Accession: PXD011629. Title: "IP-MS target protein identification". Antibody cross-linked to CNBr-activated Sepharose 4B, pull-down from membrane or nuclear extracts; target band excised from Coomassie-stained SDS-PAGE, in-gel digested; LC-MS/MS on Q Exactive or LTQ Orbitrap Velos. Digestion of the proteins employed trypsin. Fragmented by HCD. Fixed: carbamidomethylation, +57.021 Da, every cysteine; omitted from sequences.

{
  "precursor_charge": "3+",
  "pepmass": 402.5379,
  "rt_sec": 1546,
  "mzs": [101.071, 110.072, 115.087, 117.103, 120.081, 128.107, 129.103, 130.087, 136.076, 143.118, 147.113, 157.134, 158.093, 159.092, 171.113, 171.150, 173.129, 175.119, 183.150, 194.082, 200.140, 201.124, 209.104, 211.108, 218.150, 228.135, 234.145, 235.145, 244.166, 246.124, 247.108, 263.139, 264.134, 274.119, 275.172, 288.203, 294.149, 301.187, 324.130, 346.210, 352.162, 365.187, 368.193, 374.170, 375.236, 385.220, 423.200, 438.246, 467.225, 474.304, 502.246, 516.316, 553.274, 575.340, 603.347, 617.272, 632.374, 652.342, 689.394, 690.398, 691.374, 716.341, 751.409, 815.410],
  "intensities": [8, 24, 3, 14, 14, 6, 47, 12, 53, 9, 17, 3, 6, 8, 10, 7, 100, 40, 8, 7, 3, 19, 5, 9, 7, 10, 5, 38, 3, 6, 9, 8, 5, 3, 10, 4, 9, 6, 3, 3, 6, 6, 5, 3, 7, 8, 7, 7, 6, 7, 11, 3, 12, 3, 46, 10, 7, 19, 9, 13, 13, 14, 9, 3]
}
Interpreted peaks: {"immonium Y": 136.076, "y1-H2O": 129.103, "immonium H": 110.072, "y6-CH4SO": 652.342, "y1": 147.113, "y6": 716.341, "y1-NH3": 130.087, "y5-CH4SO": 553.274, "y4": 502.246, "b2": 228.135, "y5": 617.272, "y7-CH4SO": 751.409, "y2": 294.149, "b2-NH3": 211.108, "immonium Q": 101.071, "y4-CH4SO": 438.246, "internal VDHA": 423.200, "internal VDH": 352.162, "y3-CH4SO": 301.187, "y3": 365.187, "y7": 815.410, "b3-NH3": 374.170, "internal DHA": 324.130, "a2": 200.140}
Leading candidate: VQYVVDHAM[Oxidation]K - 0.99
Mods: oxidation on M9; Share of listed intensity explained: 39%; Protein: Anaphase-promoting complex subunit 1 (ANAPC1, Q9H1A4); Protein positions: 236-245; Species: Homo sapiens; Precursor neutral mass: 1204.592 Da; Order not shown by the fragments: V1-Q2
Another precursor seems to contribute: LGSAVVTR (2+), giving b2 171.113, y1 175.119, y3 375.236, y4 474.304, y6 632.374, y7 689.394